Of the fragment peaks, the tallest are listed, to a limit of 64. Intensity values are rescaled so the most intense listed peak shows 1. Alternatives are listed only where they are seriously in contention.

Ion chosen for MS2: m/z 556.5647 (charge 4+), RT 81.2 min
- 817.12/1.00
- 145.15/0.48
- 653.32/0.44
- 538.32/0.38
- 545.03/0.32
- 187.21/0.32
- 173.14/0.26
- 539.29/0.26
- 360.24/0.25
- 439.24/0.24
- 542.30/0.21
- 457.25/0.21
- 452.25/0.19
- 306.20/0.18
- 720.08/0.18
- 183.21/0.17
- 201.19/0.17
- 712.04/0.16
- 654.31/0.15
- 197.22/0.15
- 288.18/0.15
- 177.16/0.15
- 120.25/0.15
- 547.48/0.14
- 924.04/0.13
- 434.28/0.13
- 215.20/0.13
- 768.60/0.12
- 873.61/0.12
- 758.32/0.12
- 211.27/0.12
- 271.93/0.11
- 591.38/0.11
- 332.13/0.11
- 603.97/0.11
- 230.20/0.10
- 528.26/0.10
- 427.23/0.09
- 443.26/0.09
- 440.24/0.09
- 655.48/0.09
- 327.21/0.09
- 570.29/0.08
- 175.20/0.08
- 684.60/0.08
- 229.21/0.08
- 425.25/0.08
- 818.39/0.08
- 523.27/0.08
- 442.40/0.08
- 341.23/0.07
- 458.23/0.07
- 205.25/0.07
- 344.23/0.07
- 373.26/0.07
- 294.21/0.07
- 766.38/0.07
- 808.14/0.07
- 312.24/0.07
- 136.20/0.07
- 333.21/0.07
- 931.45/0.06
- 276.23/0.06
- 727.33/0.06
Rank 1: TAGFTLPLLQHLITHQPHAK 0.99
PTMs: none
Elemental formula: C103H163N29O26
Bonds covered: 10 of 19
Measured neutral mass: 2222.230 Da
Order not fixed by the main ion series: T1-A2, L9-L12, T14-Q16, P17-K20
Ion assignments: 120.25: imm F, 145.15: a2, 173.14: b2, 201.19: y2-NH3, 230.20: b3, 434.28: y4-H2O, 452.25: y4, 545.03: y14^3, 591.38: b6 or y10^2, 684.60: y18^3, 712.04: y12^2, 768.60: y13^2, 808.14: y14-H2O^2, 817.12: y14^2, 818.39: y7, 873.61: y15^2, 924.04: y16^2, 931.45: y8

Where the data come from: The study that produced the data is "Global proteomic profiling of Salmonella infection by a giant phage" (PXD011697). Source species: Salmonella phage SPN3US. The sample: material: cells; medium: M9CA medium with glucose. The digestion used trypsin. The peptides were measured on Orbitrap Fusion Lumos. Fragment tolerance: 0.5 m/z.